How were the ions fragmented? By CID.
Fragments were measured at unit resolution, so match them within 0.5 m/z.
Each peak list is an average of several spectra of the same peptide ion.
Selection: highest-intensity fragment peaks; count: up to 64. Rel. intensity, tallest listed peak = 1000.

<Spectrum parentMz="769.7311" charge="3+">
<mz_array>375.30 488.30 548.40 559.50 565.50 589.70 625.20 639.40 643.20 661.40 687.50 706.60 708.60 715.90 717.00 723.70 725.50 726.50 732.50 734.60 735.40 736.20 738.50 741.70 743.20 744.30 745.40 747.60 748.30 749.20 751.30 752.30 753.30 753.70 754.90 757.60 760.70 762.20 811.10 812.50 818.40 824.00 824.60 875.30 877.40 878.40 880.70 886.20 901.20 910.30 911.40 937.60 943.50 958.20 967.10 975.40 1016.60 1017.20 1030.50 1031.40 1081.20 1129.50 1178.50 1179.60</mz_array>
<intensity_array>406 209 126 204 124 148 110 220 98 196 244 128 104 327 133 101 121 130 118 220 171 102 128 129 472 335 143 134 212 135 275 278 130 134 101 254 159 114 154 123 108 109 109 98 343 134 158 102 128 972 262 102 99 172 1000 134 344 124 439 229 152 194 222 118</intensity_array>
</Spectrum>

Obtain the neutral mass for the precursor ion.
Evaluating 3 × (m/z − 1.00728) gives 2306.171 Da.

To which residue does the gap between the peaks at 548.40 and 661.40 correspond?
The gap amounts to 113.00; the matching residue is leucine or isoleucine (L/I) at residue mass 113.08.

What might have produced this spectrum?
#1 ITSM[Oxidation]VLTDPGFVDDLQAIVEK (99%)

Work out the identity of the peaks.
375.30 y3, 488.30 y4, 548.40 b5, 559.50 y5, 565.50 y10++, 589.70 b11++, 661.40 b6, 687.50 y6, 715.90 y13++, 811.10 b15++, 824.00 y15++, 877.40 b8, 878.40 b8 iso1, 880.70 y16++, 910.30 b17++, 967.10 b18++, 1016.60 b19++, 1030.50 y9, 1081.20 b20++, 1129.50 y10, 1178.50 b11, 1179.60 b11 iso1

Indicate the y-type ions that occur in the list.
y3, y4, y5, y6, y9, y10, y13, y15 and y16.

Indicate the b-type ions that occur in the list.
b5, b6, b8, b11, b15, b17, b18, b19 and b20.